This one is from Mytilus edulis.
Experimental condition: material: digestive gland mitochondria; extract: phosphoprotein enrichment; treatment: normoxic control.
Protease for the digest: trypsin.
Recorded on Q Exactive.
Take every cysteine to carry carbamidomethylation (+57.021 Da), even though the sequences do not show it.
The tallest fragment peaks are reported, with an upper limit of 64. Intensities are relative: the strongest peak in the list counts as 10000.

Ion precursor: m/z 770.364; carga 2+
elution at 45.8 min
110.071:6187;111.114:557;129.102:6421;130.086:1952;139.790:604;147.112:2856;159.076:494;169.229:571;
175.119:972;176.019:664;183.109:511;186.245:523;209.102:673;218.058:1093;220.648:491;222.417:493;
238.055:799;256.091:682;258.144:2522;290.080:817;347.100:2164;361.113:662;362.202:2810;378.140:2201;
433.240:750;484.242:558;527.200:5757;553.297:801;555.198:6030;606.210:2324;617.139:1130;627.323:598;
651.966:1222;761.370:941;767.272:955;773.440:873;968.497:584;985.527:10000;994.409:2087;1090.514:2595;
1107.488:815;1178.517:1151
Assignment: GCEAHPDLNLASQK
Assignment confidence: confident
Mods: only the fixed ones | Formula: C63H102N20O23S | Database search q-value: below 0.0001 | Protein: FERMT2 (MEDL_4522, A0A8S3PYD6) | Organism: Mytilus edulis
Marked peaks: immonium H 110.071, y1-H2O 129.102, y1-NH3 130.086, y1 147.112, internal AS 159.076, internal AH 209.102, b2 218.058, y2-NH3 258.144, internal CE 290.080, b3 347.100, internal CEA 361.113, y3 362.202, y4 433.240, a5 527.200, internal PDLNL 553.297, b5 555.198, b7 767.272, y7 773.440, y9-NH3 968.497, y9 985.527, b9 994.409, b10 1107.488, b11 1178.517